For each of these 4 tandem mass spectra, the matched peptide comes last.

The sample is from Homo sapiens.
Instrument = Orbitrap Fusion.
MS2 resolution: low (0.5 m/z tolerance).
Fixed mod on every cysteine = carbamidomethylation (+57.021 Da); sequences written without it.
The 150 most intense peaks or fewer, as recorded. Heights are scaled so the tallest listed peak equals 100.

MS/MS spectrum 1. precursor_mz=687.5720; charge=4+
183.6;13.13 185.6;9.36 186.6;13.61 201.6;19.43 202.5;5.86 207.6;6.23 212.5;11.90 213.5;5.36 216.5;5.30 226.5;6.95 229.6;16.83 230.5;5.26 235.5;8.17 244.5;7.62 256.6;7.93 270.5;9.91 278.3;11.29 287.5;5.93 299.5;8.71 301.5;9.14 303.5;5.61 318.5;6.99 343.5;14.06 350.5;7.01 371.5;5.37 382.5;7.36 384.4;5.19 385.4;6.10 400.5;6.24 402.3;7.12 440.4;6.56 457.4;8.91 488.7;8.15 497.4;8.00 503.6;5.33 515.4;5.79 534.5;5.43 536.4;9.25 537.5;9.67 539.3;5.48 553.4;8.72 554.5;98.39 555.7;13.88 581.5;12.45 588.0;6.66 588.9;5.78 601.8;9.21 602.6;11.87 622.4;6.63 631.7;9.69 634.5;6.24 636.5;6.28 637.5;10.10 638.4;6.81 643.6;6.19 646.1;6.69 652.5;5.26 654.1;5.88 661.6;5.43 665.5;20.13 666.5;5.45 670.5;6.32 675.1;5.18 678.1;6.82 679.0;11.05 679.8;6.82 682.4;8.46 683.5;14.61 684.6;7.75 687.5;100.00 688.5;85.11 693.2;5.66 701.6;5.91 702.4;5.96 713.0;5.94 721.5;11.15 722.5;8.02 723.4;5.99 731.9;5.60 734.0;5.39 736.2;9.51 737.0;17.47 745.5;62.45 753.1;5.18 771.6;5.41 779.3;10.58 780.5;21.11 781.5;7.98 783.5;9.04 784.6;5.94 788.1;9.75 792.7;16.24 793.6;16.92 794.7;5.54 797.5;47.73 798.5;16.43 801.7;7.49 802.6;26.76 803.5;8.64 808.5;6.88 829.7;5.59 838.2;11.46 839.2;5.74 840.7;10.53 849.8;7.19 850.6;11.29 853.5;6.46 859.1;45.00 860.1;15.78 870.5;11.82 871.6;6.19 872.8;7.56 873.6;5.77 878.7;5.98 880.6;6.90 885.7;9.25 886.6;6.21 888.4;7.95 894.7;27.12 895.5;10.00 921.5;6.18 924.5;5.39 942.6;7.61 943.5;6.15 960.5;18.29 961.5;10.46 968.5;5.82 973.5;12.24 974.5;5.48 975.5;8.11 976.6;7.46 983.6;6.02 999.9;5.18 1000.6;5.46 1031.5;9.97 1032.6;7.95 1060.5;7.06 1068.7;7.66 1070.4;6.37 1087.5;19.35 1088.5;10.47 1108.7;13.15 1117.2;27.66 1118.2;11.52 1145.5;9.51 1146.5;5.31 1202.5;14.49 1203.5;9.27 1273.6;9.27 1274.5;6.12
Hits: {"LDGQTPHDER[+10.0083]QDSINAYNEPNSTK[+8.0142]": "99%"}
Modified residues: a heavy SILAC label on R10 and a heavy SILAC label on K24
Monoisotopic mass: 2746.2549 Da
Precursor mass error: +1.4 ppm
Ion assignments:
y3	343.5
y4	457.4
b5	515.4
y5-H2O	536.4
y5	554.5
y5 iso1	555.7
y6	683.5
y6 iso1	684.6
b13 2+	745.5
y7-NH3	780.5
y7-NH3 iso1	781.5
y7	797.5
y7 iso1	798.5
b15 2+	859.1
b16-H2O 2+	885.7
b16 2+	894.7
y8	960.5
y8 iso1	961.5
y9	1031.5
y9 iso1	1032.6
y18 2+	1068.7
y19 2+	1117.2
y10	1145.5
y10 iso1	1146.5

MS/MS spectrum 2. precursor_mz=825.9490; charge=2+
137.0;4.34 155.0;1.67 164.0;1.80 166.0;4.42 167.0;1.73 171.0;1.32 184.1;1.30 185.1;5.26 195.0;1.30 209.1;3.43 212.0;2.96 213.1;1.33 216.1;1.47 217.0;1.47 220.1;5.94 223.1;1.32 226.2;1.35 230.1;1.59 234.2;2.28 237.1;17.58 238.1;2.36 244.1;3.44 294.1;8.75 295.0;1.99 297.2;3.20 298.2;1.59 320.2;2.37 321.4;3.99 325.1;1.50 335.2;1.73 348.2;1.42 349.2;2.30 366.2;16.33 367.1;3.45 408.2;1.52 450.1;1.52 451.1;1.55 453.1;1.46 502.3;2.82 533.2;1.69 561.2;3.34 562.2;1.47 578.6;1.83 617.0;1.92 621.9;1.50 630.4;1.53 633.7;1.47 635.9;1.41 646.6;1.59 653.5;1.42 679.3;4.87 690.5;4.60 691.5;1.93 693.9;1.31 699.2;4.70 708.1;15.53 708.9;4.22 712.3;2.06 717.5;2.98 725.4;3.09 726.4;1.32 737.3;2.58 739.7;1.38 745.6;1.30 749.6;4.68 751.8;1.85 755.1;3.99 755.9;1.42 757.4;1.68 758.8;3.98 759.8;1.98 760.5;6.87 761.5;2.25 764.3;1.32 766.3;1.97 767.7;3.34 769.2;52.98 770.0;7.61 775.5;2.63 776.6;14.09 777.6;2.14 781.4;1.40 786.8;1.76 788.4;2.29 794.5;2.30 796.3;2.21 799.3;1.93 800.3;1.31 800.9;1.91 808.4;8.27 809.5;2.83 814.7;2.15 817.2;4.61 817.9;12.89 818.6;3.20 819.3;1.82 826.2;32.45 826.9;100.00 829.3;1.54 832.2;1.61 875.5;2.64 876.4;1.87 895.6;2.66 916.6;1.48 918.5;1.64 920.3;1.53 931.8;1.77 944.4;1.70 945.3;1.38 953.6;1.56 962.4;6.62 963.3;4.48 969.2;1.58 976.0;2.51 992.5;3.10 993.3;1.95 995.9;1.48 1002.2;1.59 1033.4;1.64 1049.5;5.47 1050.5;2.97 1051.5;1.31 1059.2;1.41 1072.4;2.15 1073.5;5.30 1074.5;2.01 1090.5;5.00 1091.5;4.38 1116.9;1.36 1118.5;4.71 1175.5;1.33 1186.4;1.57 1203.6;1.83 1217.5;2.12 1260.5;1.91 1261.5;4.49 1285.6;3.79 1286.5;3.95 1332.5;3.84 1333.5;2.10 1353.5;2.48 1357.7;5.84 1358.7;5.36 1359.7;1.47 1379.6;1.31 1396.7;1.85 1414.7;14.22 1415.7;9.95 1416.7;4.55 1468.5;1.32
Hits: {"VHGPGIQSGTTNK[+8.0142]PNK[+8.0142]": "99%"}
Modified residues: a heavy SILAC label on K13 and a heavy SILAC label on K16
Monoisotopic mass: 1649.8820 Da
Precursor mass error: +0.9 ppm
Ion assignments:
y1-H2O	137.0
a2	209.1
b2-NH3	220.1
b2	237.1
b3	294.1
y3	366.2
y3 iso1	367.1
y4	502.3
b6	561.2
b6 iso1	562.2
y13 2+	679.3
y14 2+	708.1
y6	717.5
y15 2+	776.6
prec-H2O 2+	817.2
prec-NH3 2+	817.9
y7	818.6
y8	875.5
y8 iso1	876.4
y9	962.4
y9 iso1	963.3
y10-NH3	1073.5
y10-NH3 iso1	1074.5
y10	1090.5
y10 iso1	1091.5
y11	1203.6
b13	1285.6
y13	1357.7
y13 iso1	1358.7
y14-H2O	1396.7
y14	1414.7
y14 iso1	1415.7

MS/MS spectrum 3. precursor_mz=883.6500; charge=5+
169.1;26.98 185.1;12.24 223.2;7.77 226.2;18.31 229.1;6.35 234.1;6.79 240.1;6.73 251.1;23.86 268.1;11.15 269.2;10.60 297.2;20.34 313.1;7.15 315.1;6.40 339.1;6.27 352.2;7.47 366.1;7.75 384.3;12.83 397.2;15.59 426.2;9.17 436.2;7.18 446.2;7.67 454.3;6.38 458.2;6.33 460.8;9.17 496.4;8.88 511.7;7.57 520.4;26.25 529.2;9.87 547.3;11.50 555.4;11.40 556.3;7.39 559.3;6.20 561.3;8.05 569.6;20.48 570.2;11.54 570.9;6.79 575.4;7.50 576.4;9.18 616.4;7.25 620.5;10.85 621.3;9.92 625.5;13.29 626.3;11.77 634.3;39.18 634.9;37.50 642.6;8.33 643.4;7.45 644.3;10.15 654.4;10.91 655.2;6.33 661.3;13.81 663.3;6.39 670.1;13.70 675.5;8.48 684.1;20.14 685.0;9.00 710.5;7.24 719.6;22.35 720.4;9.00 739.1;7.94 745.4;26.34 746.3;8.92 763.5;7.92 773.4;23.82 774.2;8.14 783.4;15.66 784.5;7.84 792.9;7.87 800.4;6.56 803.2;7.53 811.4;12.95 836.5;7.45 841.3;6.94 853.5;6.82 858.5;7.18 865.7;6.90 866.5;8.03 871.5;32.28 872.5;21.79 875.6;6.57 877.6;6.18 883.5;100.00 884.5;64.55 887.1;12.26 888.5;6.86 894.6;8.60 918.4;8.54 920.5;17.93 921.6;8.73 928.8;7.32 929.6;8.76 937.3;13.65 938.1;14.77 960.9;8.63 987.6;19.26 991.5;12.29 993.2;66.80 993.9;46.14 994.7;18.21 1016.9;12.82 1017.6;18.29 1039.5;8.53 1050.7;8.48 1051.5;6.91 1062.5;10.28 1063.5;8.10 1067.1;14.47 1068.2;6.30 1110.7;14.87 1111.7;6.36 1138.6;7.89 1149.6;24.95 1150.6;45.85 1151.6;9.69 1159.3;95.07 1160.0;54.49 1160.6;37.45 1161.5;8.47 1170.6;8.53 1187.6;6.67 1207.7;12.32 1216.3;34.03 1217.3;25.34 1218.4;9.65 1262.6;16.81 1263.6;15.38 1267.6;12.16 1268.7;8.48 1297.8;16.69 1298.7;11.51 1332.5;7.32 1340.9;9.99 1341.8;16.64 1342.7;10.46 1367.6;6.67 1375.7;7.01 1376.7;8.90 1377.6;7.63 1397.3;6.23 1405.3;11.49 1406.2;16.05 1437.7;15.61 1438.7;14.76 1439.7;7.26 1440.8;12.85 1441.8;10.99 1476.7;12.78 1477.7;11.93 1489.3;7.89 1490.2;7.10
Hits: {"LHTK[+8.0142]PSQAPAVEVAPAGASYNPSFEDHQTLLSAAHEVELQR[+10.0083]": "99%"}
Modified residues: a heavy SILAC label on K4 and a heavy SILAC label on R41
Monoisotopic mass: 4413.2108 Da
Precursor mass error: +0.6 ppm
Ion assignments:
y1	185.1
a2	223.2
b2	251.1
y2	313.1
b3	352.2
y3	426.2
b8 2+	436.2
b10 2+	520.4
y4	555.4
y10 2+	575.4
b12 2+	634.3
y5	654.4
b13 2+	684.1
b14 2+	719.6
y6	783.4
y6 iso1	784.5
b7	800.4
b8	871.5
b8 iso1	872.5
y7	920.5
y7 iso1	921.6
y8	991.5
b10	1039.5
y9	1062.5
y9 iso1	1063.5
y19 2+ or a11	1110.7
b11	1138.6
y10	1149.6
y20 2+	1159.3
y21 2+	1216.3
y11	1262.6
y11 iso1	1263.6
b12	1267.6
b12 iso1	1268.7
y22 2+	1297.8
y12	1375.7
y24 2+	1376.7
y25 2+	1405.3
b14	1437.7
b14 iso1	1438.7
y26 2+	1440.8
y13	1476.7
y13 iso1	1477.7
y27 2+	1489.3

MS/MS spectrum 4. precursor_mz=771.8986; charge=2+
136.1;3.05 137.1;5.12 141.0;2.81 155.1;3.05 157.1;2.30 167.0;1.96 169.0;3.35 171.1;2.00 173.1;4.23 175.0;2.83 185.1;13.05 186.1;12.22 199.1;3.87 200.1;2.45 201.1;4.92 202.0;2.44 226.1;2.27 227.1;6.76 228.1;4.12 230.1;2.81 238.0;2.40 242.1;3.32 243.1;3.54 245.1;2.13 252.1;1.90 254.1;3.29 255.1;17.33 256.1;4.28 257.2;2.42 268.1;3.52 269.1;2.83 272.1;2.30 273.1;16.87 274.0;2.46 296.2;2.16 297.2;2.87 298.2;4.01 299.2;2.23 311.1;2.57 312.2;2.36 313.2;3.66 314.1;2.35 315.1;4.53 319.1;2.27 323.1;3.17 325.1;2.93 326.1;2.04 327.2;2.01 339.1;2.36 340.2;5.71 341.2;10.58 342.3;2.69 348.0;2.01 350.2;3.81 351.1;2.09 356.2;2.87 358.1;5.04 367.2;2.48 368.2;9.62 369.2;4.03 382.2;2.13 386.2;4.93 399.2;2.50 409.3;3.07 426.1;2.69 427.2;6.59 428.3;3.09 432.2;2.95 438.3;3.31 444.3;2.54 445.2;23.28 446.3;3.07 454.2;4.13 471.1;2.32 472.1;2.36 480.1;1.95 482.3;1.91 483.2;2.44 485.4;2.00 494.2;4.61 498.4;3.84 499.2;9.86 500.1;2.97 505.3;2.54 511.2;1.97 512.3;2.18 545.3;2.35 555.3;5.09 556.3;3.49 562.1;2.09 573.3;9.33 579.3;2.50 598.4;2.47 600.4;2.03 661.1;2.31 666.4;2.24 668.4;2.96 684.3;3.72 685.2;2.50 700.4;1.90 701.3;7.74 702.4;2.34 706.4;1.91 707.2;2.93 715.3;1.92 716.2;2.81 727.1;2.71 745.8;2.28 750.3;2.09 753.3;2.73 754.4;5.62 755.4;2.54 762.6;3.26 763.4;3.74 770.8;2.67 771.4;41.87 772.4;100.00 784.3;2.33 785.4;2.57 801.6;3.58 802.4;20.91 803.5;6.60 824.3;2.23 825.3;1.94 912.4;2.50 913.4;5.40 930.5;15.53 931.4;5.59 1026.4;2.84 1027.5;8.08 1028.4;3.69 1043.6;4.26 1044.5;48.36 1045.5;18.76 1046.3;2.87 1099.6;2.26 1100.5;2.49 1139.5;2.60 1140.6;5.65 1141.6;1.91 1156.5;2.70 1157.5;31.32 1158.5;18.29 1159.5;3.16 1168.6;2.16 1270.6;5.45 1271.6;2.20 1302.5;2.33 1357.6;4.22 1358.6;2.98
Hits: {"ANSLLNQTQQPYR[+10.0083]": "99%"}
Modified residues: a heavy SILAC label on R13
Monoisotopic mass: 1541.7826 Da
Precursor mass error: +0.0 ppm
Ion assignments:
immonium Y	136.1
b2-NH3	169.0
y1	185.1
b2	186.1
a3	245.1
b3-H2O	255.1
b3	273.1
a4	358.1
b4-H2O	368.2
b4	386.2
y3-H2O	427.2
y3	445.2
y3 iso1	446.3
b5-NH3	482.3
b5	499.2
b5 iso1	500.1
y4-H2O	555.3
y4	573.3
y5	701.3
y5 iso1	702.4
y6-NH3	785.4
y6	802.4
y6 iso1	803.5
y7-H2O	912.4
y7-NH3	913.4
y7	930.5
y7 iso1	931.4
y8-NH3	1027.5
y8-NH3 iso1	1028.4
y8	1044.5
y8 iso1	1045.5
y9-H2O	1139.5
y9-NH3	1140.6
y9-NH3 iso1	1141.6
y9	1157.5
y9 iso1	1158.5
y10	1270.6
y10 iso1	1271.6
y11	1357.6